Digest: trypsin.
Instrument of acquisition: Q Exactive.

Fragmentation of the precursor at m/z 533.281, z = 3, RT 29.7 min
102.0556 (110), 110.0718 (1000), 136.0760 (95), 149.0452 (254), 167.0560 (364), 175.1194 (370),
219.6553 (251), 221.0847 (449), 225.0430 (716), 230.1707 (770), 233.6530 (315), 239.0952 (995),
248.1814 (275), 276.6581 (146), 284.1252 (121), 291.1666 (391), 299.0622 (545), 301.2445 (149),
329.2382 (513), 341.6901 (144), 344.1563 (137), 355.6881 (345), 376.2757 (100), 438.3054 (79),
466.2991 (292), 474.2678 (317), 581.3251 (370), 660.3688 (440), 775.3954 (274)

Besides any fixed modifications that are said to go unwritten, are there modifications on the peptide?
Yes, specifically a TMT 6/10/11-plex tag on the N-terminus.

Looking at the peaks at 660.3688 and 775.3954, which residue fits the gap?
The spacing comes out at 115.0266. That corresponds to aspartate (D), residue mass 115.0269.

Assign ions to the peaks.
* 175.1194 = y1 +R
* 474.2678 = y4 +IGE
* 660.3688 = y6 +SV
* 775.3954 = y7 +D
* 329.2382 = b1 +[TMT6plex]-V
* 466.2991 = b2 +H
* 233.6530 = b2^2
* 581.3251 = b3 +D
* 291.1666 = b3^2
* 355.6881 = b4^2 +E
* 344.1563 = y3-17
* 301.2445 = a1
* 438.3054 = a2
* 102.0556 = imm E
* 110.0718 = imm H
* 230.1707 = intact tag

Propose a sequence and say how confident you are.
[TMT6plex]-VHDEIDSVIGER - 0.99

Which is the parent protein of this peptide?
Cytochrome P450 2K22 (cyp2k22, A0AC58J0Y3), residues 335 to 346.

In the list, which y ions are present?
y1, y4, y6 and y7.